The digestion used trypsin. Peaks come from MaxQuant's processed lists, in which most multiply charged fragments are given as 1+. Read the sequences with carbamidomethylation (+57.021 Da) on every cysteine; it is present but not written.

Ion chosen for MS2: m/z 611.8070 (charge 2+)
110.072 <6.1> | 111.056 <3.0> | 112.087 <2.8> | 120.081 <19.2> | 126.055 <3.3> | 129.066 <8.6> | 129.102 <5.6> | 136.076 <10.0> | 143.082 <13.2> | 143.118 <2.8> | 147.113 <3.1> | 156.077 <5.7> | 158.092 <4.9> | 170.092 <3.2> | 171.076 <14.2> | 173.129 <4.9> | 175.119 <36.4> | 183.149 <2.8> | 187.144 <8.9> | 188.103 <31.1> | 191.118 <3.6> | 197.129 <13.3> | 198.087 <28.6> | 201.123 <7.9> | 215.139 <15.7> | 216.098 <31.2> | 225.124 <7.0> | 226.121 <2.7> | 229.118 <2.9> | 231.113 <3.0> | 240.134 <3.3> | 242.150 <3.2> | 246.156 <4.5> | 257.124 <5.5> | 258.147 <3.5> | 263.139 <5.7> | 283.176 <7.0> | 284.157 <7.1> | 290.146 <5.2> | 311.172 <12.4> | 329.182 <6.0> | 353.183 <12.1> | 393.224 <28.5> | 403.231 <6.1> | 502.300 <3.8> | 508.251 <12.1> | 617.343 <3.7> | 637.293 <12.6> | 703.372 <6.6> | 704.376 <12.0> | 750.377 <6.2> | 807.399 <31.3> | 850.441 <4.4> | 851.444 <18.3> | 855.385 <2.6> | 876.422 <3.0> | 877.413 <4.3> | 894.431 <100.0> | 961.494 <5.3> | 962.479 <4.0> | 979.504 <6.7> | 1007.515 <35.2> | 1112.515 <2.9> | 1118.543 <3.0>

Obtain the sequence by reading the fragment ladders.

The 2+ precursor ion, m/z 611.8070, has neutral mass 1221.599 Da.

y series, read from the C-terminus, starting from water plus a proton (19.018):
y1 175.119: +156.101 = R
y2 246.156: +71.037 = A
y3 393.224: +147.068 = F
y4 508.251: +115.027 = D
y5 637.293: +129.042 = E
y6 750.377: +113.084 = L/I
y7 807.399: +57.022 = G
y8 894.431: +87.032 = S
y9 1007.515: +113.084 = L/I
End of the y ladder to MH+: 215.09 = a gap consistent with N + T, or Q + S

Stepping through the b ions from the N-terminus, beginning from a proton (1.007):
b2 216.098: +215.091 = a gap consistent with N + T, or Q + S
b3 329.182: +113.084 = L/I

From these steps alone: {215.091}LSGLEDFAR. I and L are not distinguished.

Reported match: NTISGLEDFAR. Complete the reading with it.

- NT: calculated 215.091, observed 215.091
Total: 1221.599 Da calculated, 1221.599 Da from the precursor.

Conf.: 99%
Interpreted peaks: 112.09 R-NH3 immonium, 120.08 F immonium, 158.09 y1-NH3, 173.13 int. IS-CO, 175.12 y1, 187.14 int. TI-CO, 188.10 a2, 197.13 int. TI-H2O, 198.09 b2-H2O, 201.12 int. IS, 215.14 int. TI, 216.10 b2, 240.13 int. ISG-H2O, 246.16 y2, 258.15 int. ISG, 311.17 b3-H2O, 329.18 b3, 393.22 y3, 508.25 y4, 637.29 y5, 750.38 y6, 807.40 y7, 876.42 y8-H2O, 877.41 y8-NH3, 894.43 y8, 1007.52 y9